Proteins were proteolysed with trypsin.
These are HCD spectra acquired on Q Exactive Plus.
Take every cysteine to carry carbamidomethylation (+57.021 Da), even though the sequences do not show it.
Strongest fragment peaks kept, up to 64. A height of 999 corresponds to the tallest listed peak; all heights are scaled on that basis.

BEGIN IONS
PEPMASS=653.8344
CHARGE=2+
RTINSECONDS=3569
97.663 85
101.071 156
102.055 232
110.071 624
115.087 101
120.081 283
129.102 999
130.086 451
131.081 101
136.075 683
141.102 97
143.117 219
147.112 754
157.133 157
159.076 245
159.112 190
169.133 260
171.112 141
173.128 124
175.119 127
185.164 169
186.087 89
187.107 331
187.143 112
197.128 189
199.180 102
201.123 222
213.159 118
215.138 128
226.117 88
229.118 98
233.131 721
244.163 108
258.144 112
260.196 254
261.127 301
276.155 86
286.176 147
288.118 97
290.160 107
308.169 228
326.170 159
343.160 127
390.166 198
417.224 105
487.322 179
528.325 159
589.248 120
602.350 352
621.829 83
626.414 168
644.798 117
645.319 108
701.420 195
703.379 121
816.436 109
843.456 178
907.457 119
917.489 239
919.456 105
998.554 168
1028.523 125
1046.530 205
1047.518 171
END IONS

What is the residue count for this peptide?
It has 12 residues.

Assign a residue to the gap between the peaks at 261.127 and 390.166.
It works out to 129.039, which fits glutamate (E) (residue mass 129.043).

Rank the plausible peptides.
M(ox)LETDVDGAVIK [99%]

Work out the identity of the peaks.
y1 at 147.112, y2 at 260.196, y5 at 487.322, y6 at 602.350, y7 at 701.420, y8 at 816.436, y9 at 917.489, y10 at 1046.530, b2 at 261.127, b3 at 390.166, y1-H2O at 129.102, y1-NH3 at 130.086, y10-H2O at 1028.523, b2-CH4SO at 197.128, b3-CH4SO at 326.170, a2 at 233.131, parent-CH4SO^2+ at 621.829, parent-NH3^2+ at 645.319, internal VDGA at 343.160, immonium E at 102.055

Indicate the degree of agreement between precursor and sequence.
From the calculated m/z, 653.8316, an error of +4.3 ppm follows.

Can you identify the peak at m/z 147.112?
That's y1 at m/z 147.112, in other words the last residue (K), charge 1+.

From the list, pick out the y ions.
y1, y2, y5, y6, y7, y8, y9 and y10.

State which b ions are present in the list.
b2 and b3.